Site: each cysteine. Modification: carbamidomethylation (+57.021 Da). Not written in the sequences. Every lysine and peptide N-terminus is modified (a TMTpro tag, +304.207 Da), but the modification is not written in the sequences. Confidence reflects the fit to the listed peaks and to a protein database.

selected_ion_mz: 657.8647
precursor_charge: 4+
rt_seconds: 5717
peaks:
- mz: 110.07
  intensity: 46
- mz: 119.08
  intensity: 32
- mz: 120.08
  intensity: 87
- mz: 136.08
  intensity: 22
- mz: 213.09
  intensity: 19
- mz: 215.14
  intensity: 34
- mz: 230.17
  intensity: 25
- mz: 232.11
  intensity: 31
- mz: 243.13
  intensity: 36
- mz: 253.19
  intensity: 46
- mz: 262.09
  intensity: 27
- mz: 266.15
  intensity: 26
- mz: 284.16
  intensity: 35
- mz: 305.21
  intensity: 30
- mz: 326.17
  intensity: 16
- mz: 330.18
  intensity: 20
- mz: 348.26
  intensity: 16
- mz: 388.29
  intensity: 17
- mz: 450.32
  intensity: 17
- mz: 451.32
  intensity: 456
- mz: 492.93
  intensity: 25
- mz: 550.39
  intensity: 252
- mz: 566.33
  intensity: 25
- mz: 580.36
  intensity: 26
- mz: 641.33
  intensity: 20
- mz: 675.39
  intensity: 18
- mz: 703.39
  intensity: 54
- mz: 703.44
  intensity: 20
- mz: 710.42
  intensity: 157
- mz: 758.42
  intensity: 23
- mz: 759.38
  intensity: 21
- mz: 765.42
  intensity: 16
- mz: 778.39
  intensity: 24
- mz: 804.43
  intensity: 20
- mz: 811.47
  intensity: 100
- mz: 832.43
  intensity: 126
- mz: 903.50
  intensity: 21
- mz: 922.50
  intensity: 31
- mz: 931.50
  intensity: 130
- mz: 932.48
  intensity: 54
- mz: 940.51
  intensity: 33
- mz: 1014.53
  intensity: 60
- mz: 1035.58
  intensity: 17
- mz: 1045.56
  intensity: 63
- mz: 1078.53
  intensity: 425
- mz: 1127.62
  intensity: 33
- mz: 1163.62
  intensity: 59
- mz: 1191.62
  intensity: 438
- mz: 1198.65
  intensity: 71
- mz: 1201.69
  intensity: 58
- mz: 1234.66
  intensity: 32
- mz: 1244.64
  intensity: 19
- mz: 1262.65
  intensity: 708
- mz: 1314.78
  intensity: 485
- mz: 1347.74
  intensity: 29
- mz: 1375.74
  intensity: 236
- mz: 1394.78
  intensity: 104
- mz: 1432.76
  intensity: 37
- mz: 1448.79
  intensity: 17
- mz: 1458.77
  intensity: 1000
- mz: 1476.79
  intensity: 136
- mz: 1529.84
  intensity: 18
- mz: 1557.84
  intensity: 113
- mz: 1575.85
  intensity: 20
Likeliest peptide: NFHEVM[+15.9949]LALTVLETCVK
Reliability: 99%
Alternatives: none in contention
Modified residues: oxidation on M6
Calculated mass: 2627.4312 Da
Mass error: -0.6 ppm
Matched intensity: 79%
Bonds covered: 15 of 16
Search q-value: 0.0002
Source protein: Target of myb1 homolog (Chicken), isoform CRA_a (Tom1, A6JY95)
Residues: 63-79
Organism: Rattus norvegicus
Observed mass: 2627.430 Da
Residues whose order the peaks leave open: N1-F2
Peak labels:
- imm. H, 110.07
- imm. F, 120.08
- LT internal, 215.14
- LE internal, 243.13
- TC internal, 262.09
- cleaved tag, 305.21
- y1, 451.32
- y2, 550.39
- b2, 566.33
- a3, 675.39
- b3, 703.39
- y3, 710.42
- a4, 804.43
- y4, 811.47
- b4, 832.43
- a5, 903.50
- y5-H2O, 922.50
- b5, 931.50
- y5, 940.51
- b6-CH4SO, 1014.53
- y6-H2O, 1035.58
- b6, 1078.53
- b7-CH4SO, 1127.62
- a7, 1163.62
- b7, 1191.62
- b8-CH4SO, 1198.65
- a8, 1234.66
- b8-H2O, 1244.64
- b8, 1262.65
- a9, 1347.74
- b9, 1375.74
- a10, 1448.79
- b10-H2O, 1458.77
- b10, 1476.79
- b11-H2O, 1557.84
- b11, 1575.85

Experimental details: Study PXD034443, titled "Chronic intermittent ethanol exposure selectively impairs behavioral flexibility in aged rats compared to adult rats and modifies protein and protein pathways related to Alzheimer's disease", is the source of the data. The material is from Rattus norvegicus. Sample details: material: hippocampus; time: young adult (8 weeks old at start); tmt mix: ethanol gavage and water gavage rats; fraction: 11. Digestion: trypsin. Data were collected on Q Exactive HF.